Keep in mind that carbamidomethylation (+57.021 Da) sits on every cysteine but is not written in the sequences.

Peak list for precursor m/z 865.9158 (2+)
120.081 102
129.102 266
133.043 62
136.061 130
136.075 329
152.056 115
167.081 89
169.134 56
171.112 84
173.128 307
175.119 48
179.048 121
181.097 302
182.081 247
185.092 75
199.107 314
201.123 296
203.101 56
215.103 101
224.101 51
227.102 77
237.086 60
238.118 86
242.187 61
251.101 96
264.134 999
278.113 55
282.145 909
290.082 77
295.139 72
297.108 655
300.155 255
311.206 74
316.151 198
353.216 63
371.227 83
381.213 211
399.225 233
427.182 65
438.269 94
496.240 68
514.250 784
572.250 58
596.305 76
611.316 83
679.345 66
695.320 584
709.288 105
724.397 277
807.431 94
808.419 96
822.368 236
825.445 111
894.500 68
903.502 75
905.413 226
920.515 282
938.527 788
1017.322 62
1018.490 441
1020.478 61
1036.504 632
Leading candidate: KLS(ph)GDQITLPTTVDY, near certain
Modifications: phosphorylation on S3; Theoretical neutral mass: 1729.8175 Da; Protein's organism: Mus musculus; Residues whose order the peaks leave open: K1-L2, S3-Q6, P10-V13
Assigned peaks:
136.075 imm. Y
182.081 y(1)+
242.187 b(2)+
282.145 int PTT-H2O
297.108 y(2)+
300.155 int PTT
311.206 b(3)-H3PO4+
316.151 int TVD
399.225 int PTTV
514.250 int PTTVD
611.316 b(6)-H3PO4+
695.320 y(6)+
709.288 b(6)+
724.397 b(7)-H3PO4+
808.419 y(7)+
822.368 b(7)+
825.445 b(8)-H3PO4+
905.413 b(8)-H2O+
938.527 b(9)-H3PO4+
1018.490 b(9)-H2O+
1036.504 b(9)+

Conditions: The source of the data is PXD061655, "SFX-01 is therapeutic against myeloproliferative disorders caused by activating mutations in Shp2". Biological source: Mus musculus. The sample: material: CD11b+ myeloid bone marrow cells; genotype: Ptpn11 D61G heterozygous; time: 2 h; medium: serum-free medium; extract: TiO2-enriched phosphopeptides. Protease for the digest: trypsin. Measured on Q Exactive.